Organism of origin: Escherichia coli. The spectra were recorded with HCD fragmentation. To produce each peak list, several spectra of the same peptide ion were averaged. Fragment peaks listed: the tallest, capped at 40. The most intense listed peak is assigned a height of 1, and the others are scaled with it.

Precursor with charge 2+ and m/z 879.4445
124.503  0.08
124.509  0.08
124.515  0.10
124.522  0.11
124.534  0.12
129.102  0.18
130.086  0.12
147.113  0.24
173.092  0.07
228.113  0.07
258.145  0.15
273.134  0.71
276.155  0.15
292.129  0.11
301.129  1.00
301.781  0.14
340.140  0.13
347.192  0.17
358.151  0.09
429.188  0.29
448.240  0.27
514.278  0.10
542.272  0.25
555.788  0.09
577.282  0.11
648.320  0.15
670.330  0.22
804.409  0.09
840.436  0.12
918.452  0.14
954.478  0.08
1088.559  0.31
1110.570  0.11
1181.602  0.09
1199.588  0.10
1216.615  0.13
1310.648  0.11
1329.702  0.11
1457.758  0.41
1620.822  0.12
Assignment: HYGALQGLNK(fo)AETAEK, probability 0.99
Modified residues: formylation on K10 | Calculated mass: 1756.8744 Da | Bond coverage: 14 of 15 | Source protein: 2,3-bisphosphoglycerate-dependent phosphoglycerate mutase (gpmA, P62707) | Residues: 91-106 | Species: Escherichia coli | Order not fixed by the main ion series: G7-L8
Annotated peaks:
m/z 129.102: y1-H2O
m/z 130.086: y1-NH3
m/z 147.113: y1
m/z 173.092: internal TA
m/z 258.145: y2-H2O
m/z 273.134: a2
m/z 276.155: y2
m/z 292.129: internal YGA
m/z 301.129: b2
m/z 340.140: b3-H2O
m/z 347.192: y3
m/z 358.151: b3
m/z 429.188: b4
m/z 448.240: y4
m/z 514.278: a5
m/z 542.272: b5
m/z 555.788: b10(2+)
m/z 577.282: y5
m/z 648.320: y6
m/z 670.330: b6
m/z 804.409: y7
m/z 840.436: b8
m/z 918.452: y8
m/z 954.478: b9
m/z 1088.559: y10
m/z 1110.570: b10
m/z 1181.602: b11
m/z 1199.588: y11-NH3
m/z 1216.615: y11
m/z 1310.648: b12
m/z 1329.702: y12
m/z 1457.758: y14
m/z 1620.822: y15